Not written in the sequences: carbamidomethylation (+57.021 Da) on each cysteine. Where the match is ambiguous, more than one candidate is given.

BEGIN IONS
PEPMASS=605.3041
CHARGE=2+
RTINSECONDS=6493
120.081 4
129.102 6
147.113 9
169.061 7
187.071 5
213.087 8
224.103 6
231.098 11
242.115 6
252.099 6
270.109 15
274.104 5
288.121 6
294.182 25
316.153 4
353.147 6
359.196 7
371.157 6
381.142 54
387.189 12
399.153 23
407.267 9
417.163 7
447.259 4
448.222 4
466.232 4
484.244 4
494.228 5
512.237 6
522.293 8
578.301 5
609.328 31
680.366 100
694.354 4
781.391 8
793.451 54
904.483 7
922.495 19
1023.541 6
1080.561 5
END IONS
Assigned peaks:
imm(F) 120.081
y(1)-H2O 129.102
y(1) 147.113
b(2)-H2O 169.061
b(2) 187.071
TE-H2O internal 213.087
TE internal 231.098
b(3)-H2O 270.109
ASD internal 274.104
b(3) 288.121
y(2) 294.182
SDI internal 316.153
IASD internal 387.189
b(4)-H2O 399.153
y(3) 407.267
b(4) 417.163
b(5)-H2O 512.237
y(4) 522.293
y(5) 609.328
y(6) 680.366
y(7) 793.451
y(8)-H2O 904.483
y(8) 922.495
y(9) 1023.541
y(10) 1080.561
Call: EGTEIASDIFK (99%)
Chemical formula: C53H84N12O20; Calculated mass: 1208.5925 Da; Share of listed intensity explained: 75%; Backbone bonds with an ion: 10 of 10; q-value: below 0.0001; Source protein: ATP-dependent 6-phosphofructokinase 1 (pfk-1.1, Q9TZL8); Location: 34-44; Species: Caenorhabditis elegans; Neutral mass: 1208.594 Da; Order taken from the database: none

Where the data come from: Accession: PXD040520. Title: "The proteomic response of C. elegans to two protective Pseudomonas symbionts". Biological source: Caenorhabditis elegans. Sample details: material: whole body; genotype: wild type; treatment: Pseudomonas lurida MYb11; time: 12 h post L4 (young adult); medium: peptone-free medium plates. The protease used was trypsin. Fragmentation by HCD; spectra measured on Orbitrap Fusion Lumos.